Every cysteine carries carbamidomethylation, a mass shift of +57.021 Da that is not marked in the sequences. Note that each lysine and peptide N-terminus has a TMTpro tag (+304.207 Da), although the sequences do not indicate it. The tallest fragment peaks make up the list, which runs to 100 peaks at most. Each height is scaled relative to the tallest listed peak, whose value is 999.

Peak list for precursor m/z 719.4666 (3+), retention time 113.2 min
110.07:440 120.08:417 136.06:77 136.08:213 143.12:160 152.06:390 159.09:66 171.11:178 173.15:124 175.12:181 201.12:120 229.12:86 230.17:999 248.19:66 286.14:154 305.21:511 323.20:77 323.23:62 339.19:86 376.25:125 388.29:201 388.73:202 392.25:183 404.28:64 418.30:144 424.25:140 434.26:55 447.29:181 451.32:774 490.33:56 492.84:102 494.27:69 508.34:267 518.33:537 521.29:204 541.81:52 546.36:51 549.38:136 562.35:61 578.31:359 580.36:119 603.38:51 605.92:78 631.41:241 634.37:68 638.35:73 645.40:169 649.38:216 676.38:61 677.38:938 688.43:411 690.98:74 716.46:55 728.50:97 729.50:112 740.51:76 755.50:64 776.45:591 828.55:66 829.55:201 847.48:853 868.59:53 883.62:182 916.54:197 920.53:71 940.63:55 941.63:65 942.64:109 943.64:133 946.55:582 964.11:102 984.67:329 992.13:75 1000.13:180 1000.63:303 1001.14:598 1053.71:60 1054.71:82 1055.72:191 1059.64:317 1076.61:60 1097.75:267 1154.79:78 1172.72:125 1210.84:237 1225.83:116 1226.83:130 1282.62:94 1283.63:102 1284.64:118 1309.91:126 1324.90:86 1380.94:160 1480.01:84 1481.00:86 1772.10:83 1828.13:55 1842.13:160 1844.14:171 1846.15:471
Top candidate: SEGVVAVLLTKK (prob. 0.99)
Modifications: only the fixed ones; Chemical formula: C80[13C]21H177N17[15N]6O26; Mass error: +0.8 ppm; Explained intensity: 40%; Bond coverage: 11 of 11; Protein match: Fatty acid synthase (FASN, P49327); Location: 225-236; Species: Homo sapiens; Precursor neutral mass: 2155.378 Da; Order taken from the database: none
Explained peaks:
* 451.32 = y1+
* 883.62 = y2+
* 984.67 = y3+
* 492.84 = y3++
* 1097.75 = y4+
* 549.38 = y4++
* 1210.84 = y5+
* 605.92 = y5++
* 1309.91 = y6+
* 1380.94 = y7+
* 690.98 = y7++
* 1480.01 = y8+
* 740.51 = y8++
* 392.25 = b1+
* 521.29 = b2+
* 578.31 = b3+
* 677.38 = b4+
* 776.45 = b5+
* 847.48 = b6+
* 946.55 = b7+
* 1059.64 = b8+
* 1172.72 = b9+
* 649.38 = a4+
* 286.14 = EGV internal
* 305.21 = tag ion
* 1481.00 = y8+ isotope

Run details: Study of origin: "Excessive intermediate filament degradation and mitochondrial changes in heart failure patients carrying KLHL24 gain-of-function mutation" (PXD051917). organism=Homo sapiens. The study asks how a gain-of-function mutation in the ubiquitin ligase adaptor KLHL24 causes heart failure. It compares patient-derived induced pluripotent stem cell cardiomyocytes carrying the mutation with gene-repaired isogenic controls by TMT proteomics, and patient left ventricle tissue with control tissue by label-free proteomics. Protease: trypsin. Mass spectrometer: Orbitrap Exploris 480. Fragmentation method: HCD.